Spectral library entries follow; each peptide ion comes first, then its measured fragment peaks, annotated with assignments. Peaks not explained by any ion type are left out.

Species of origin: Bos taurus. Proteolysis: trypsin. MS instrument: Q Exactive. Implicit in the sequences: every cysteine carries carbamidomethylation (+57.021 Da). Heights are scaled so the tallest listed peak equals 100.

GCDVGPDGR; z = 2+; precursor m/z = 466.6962
70.066 , 74 (immonium P)
72.081 , 34 (immonium V)
190.064 , 13 (a2)
218.059 , 33 (b2)
232.140 , 75 (y2)
333.086 , 38 (b3)
444.218 , 23 (y4)
501.239 , 100 (y5)
600.307 , 41 (y6)
715.333 , 50 (y7)
Confidence: secure, 99%

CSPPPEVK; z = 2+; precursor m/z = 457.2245
70.066 , 92 (immonium P)
72.081 , 35 (immonium V)
84.081 , 29 (immonium K-17)
129.102 , 38 (y1-18)
133.043 , 25 (a1)
147.112 , 12 (y1)
220.074 , 71 (a2)
246.181 , 23 (y2)
248.070 , 20 (b2)
472.275 , 13 (y4)
569.328 , 100 (y5)
666.381 , 61 (y6)
Confidence: secure, 99%

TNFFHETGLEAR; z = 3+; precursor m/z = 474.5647
102.055 , 29 (immonium E)
110.071 , 100 (immonium H)
120.081 , 80 (immonium F)
175.118 , 46 (y1)
216.097 , 22 (b2)
246.155 , 43 (y2)
401.203 , 13 (internal ETGL)
456.730 , 25 (y8^2+)
545.303 , 34 (y5)
646.350 , 40 (y6)
775.392 , 64 (y7)
912.450 , 31 (y8)
Confidence: secure, 99%